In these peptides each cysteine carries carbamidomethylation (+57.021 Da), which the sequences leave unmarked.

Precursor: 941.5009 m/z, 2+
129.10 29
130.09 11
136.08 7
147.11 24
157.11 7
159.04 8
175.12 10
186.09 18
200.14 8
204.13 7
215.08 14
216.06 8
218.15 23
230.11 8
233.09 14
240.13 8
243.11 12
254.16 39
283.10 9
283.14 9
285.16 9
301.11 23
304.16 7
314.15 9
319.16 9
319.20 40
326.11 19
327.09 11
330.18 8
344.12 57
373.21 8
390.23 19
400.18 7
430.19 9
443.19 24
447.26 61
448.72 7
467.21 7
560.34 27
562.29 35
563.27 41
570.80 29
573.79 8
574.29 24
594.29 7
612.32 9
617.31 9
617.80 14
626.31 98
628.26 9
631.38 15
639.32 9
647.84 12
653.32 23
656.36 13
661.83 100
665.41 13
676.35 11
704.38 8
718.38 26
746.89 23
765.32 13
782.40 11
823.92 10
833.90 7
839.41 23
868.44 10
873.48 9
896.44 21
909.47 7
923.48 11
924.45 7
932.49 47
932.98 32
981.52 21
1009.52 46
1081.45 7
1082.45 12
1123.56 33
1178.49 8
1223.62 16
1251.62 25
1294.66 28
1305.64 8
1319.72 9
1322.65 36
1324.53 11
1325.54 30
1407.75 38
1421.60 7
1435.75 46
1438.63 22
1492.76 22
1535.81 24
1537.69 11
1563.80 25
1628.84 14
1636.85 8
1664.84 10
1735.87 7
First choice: RPHGDIYGINQALGATAK - 99%
Chemical formula: C82H132N26O25
Theoretical neutral mass: 1880.9857 Da
Mass error: +0.8 ppm
Matched intensity: 69%
Source protein: Diacylglycerol kinase alpha (DGKA, P23743)
Taxon: Homo sapiens
Precursor neutral mass: 1880.987 Da
Order taken from the database: R1-P2, H3-D5
Peak assignments: 661.83 = b12(2+); 626.31 = b11(2+); 447.26 = y5; 932.49 = parent-H2O(2+); 1009.52 = b9; 1435.75 = b13; 563.27 = b5; 319.20 = y3; 254.16 = b2; 1407.75 = a13; 1322.65 = b12; 562.29 = b10(2+); 1123.56 = b10; 932.98 = parent-NH3(2+); 129.10 = y1-H2O; 1294.66 = a12; 560.34 = y6; 718.38 = b13(2+); 1563.80 = b15; 1251.62 = b11; 147.11 = y1; 1535.81 = a15; 839.41 = b7; 218.15 = y2; 746.89 = b14(2+); 653.32 = b12-NH3(2+); 1492.76 = b14; 981.52 = a9; 896.44 = b8; 390.23 = y4; 1223.62 = a11; 631.38 = y7; 617.80 = b11-NH3(2+); 1628.84 = y16; 243.11 = int NQ; 676.35 = b6; 782.40 = b15(2+); 130.09 = y1-NH3; 823.92 = b16-H2O(2+); 868.44 = b17(2+); 1664.84 = b16; 873.48 = y9; 617.31 = b11-H2O(2+); 314.15 = int NQA; 1319.72 = y13; 285.16 = int GIN; 1636.85 = a16; 200.14 = y2-H2O; 230.11 = int GAT; 373.21 = b3-H2O; 1305.64 = b12-NH3; 1735.87 = b17; 136.08 = imm Y

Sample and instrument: Material from Homo sapiens was analysed. Recorded for this sample: clinical group: histologically normal; time: adult; material: natural killer cells; extract: basic reversed-phase peptide fractionation; method: basic reversed-phase fractionation, LTQ Orbitrap Elite; fraction: 03. Proteins were proteolysed with trypsin. Fragmentation was done with HCD.